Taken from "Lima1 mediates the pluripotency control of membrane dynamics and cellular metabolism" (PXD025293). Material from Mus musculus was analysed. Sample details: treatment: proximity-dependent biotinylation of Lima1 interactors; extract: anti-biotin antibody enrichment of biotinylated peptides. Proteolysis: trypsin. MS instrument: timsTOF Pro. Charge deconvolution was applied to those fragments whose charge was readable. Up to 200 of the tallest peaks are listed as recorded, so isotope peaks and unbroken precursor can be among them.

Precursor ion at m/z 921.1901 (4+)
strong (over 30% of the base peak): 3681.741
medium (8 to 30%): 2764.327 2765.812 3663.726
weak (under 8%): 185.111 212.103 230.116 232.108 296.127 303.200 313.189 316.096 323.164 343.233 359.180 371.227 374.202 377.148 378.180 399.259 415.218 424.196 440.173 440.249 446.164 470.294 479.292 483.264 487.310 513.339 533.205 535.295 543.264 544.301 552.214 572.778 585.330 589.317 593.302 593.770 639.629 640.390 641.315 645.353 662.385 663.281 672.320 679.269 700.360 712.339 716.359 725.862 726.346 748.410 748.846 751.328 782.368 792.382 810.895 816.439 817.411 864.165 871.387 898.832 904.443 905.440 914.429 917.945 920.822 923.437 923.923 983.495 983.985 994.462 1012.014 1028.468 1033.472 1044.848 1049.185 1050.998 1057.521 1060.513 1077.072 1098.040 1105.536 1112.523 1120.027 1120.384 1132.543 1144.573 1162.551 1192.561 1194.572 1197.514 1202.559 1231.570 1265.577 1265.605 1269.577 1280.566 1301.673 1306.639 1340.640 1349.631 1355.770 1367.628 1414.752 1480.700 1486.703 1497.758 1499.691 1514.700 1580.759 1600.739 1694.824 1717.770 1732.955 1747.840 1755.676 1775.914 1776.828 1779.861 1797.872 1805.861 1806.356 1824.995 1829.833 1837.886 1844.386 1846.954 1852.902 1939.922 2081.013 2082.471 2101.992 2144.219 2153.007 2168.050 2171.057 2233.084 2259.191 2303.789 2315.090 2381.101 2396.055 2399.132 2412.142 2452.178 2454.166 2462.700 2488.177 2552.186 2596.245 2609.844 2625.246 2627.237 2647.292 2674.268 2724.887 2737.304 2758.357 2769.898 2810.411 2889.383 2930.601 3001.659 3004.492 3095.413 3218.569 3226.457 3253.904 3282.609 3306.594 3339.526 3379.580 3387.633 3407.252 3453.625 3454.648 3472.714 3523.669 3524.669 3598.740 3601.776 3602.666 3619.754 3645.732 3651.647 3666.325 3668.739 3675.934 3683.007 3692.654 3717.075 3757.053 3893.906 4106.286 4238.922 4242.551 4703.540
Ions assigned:
343.233  y3 +PVK
585.330  y5 +QN
700.360  y6 +D
1057.521  y9 +LDE
1194.572  y10 +H
1265.605  y11 +A
712.339  y13(2+) +GT
1480.700  y14 +G
1694.824  y16 +LT
1852.902  y18 +SA
983.495  y19(2+) +I
2081.013  y20 +D
2168.050  y21 +S
2315.090  y22 +F
2452.178  y23 +H
3218.569  y30
3523.669  y33 +AM[Oxidation]S
1805.861  y34(2+) +S
230.116  b3 +ASA
377.148  b4 +M[Oxidation]
679.269  b7 +SSQ
1367.628  b13
1514.700  b14 +F
1829.833  b17 +SDI
639.629  b18(3+) +S
994.462  b19(2+) +A
1050.998  b20(2+) +L
2488.177  b25
2625.246  b26 +H
3339.526  b32
440.249  y4-NH3
782.368  y15-H2O(2+)
1747.840  y17-H2O
917.945  y18-H2O(2+)
212.103  b3-H2O
446.164  b5-H2O
533.205  b6-H2O
1349.631  b13-H2O
748.846  b14-H2O(2+)
2399.132  b24-H2O
1486.703  a14
3681.741  precursor
1806.356  y34(2+) 13C
3524.669  y33 13C
Peptide matches: {"ASAM[Oxidation]SSQLHSLTHFSDISALTGGTAHLDEDQNPVK": "strong"}
Chemical formula: C155H245N45O57S | Mass error: -1.7 ppm | Intensity explained: 48% | Bonds covered: 23 of 34 | Taxon: Mus musculus